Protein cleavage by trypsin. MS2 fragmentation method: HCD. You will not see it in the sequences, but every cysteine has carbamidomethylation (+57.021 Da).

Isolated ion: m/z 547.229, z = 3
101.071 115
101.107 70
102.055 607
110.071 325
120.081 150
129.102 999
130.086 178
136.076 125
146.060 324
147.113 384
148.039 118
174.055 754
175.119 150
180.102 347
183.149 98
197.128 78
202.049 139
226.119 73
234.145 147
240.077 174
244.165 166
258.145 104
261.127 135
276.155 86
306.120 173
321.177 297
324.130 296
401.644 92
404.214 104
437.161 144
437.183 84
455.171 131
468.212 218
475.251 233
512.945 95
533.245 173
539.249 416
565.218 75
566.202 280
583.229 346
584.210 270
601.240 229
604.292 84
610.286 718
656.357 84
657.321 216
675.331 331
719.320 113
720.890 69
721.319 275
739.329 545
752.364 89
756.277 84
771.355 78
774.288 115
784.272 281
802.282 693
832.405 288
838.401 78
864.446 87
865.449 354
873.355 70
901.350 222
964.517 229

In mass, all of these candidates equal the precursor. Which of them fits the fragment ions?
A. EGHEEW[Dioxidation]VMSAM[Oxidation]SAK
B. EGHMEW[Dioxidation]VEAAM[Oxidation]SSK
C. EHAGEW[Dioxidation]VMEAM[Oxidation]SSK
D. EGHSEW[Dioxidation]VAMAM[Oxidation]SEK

Answer: B
b and y ions matched to peaks: 3 for A, 14 for B, 5 for C and 3 for D.

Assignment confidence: 90%
Ion assignments: 101.107 is immonium K; 102.055 is a1; 110.071 is immonium H; 129.102 is y1-H2O; 130.086 is y1-NH3; 147.113 is y1; 234.145 is y2; 306.120 is b3-H2O; 321.177 is y3; 324.130 is b3; 401.644 is b6++; 404.214 is y4-CH4SO; 437.161 is b4-H2O; 455.171 is b4; 468.212 is y4; 475.251 is y5-CH4SO; 539.249 is y5; 566.202 is b5-H2O; 584.210 is b5; 610.286 is y6; 675.331 is y7-CH4SO; 721.319 is y7-H2O; 739.329 is y7; 774.288 is a6; 784.272 is b6-H2O; 802.282 is b6; 838.401 is y8; 873.355 is a7; 901.350 is b7